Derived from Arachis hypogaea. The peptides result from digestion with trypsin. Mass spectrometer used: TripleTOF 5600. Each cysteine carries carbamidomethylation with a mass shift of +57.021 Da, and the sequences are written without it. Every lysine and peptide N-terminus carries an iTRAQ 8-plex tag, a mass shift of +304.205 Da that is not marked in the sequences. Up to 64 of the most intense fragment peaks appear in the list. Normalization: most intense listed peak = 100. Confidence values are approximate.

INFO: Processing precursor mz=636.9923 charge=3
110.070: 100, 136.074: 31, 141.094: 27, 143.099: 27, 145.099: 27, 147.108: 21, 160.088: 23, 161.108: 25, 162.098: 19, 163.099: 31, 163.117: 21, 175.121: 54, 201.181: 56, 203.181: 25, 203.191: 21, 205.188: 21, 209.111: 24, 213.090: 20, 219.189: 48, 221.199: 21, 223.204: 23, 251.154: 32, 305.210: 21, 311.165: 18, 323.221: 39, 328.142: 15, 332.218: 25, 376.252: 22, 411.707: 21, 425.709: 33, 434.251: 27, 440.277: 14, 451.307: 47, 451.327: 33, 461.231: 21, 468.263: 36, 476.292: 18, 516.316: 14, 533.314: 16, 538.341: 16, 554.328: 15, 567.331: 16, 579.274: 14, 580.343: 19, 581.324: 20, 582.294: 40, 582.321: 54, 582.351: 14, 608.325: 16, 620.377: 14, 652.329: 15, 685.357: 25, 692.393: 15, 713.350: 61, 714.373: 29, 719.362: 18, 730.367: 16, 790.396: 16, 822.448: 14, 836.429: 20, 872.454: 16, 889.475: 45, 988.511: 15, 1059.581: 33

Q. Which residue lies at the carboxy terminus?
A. Arginine, written R.

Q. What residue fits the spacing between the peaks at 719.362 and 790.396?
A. Between the peaks lies a gap of 71.034, matching alanine (A), for which the residue mass is 71.037.

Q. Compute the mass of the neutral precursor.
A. Multiplying (m/z − 1.00728) by 3 gives a neutral mass of 1907.955 Da.

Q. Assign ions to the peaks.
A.
imm. H 110.07
b3 713.35
y1 175.12
b2 582.32
y8 889.48
y10 1059.58
b4 2+ 425.71
imm. Y 136.07
a3 685.36
b5 2+ 461.23
y6 719.36
y4 476.29
y8-NH3 872.45
y7 790.40
a2 554.33
a1 440.28

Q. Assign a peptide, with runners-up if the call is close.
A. YNMHAVVANELSTR
Certainty: 99%

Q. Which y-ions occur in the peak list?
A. y1, y4, y6, y7, y8 and y10.

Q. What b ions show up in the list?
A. b2, b3, b4 and b5.